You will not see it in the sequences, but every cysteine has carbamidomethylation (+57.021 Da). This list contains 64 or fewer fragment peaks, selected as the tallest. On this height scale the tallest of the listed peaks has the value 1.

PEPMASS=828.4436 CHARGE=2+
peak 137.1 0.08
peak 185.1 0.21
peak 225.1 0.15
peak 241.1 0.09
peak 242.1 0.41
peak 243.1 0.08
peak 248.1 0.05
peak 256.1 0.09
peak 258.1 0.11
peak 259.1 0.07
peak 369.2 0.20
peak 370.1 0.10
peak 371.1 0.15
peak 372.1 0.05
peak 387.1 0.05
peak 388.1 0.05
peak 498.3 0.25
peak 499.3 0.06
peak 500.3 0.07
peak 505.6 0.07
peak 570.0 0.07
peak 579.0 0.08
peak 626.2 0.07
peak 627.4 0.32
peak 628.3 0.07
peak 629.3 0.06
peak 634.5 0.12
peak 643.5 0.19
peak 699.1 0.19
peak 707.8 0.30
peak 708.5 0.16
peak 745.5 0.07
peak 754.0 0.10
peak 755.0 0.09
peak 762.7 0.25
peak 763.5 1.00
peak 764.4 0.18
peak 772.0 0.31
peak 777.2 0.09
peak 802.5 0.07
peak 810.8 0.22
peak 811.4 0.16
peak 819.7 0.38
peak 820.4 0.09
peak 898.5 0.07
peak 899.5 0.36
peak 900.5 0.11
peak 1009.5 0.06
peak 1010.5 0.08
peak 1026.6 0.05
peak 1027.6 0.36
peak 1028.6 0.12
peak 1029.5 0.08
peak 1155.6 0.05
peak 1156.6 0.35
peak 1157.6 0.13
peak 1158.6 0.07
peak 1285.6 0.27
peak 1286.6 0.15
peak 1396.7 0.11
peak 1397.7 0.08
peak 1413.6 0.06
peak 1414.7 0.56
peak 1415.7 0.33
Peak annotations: 185.1 y1 +R[Label:13C(6)15N(4)], 256.1 y2 +A, 369.2 y3 +L, 498.3 y4 +E, 627.4 y5 +E, 763.5 y6 +K[Label:13C(6)15N(2)], 899.5 y7 +K[Label:13C(6)15N(2)], 1027.6 y8 +Q, 1156.6 y9 +E, 579.0 y9++, 1285.6 y10 +E, 643.5 y10++, 1414.7 y11 +E, 707.8 y11++, 772.0 y12++ +Q, 242.1 b2 +LQ, 371.1 b3 +E, 500.3 b4 +E, 1029.5 b8, 1158.6 b9 +E, 745.5 y6-H2O, 1009.5 y8-H2O, 1010.5 y8-NH3, 570.0 y9-H2O++, 634.5 y10-H2O++, 1396.7 y11-H2O, 699.1 y11-H2O++, 225.1 b2-NH3, 819.7 precursor-H2O++, 820.4 precursor-NH3++, 372.1 b3 isotope, 499.3 y4 isotope, 628.3 y5 isotope, 764.4 y6 isotope, 900.5 y7 isotope, 1028.6 y8 isotope, 1157.6 y9 isotope, 1286.6 y10 isotope, 1415.7 y11 isotope
Proposed peptides:
1. LQEEEQK[Label:13C(6)15N(2)]K[Label:13C(6)15N(2)]EELAR[Label:13C(6)15N(4)] (0.99)
Mods: a heavy SILAC label on K7, a heavy SILAC label on K8 and a heavy SILAC label on R13
Monoisotopic mass: 1654.8736 Da
Error: -0.6 ppm
Backbone bonds with an ion: 12 of 12
Species: Homo sapiens
Order taken from the database: none

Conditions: The sample was prepared from Homo sapiens. The peptides were measured on Orbitrap Fusion. Fragment masses are of low resolution, good to about 0.5 m/z.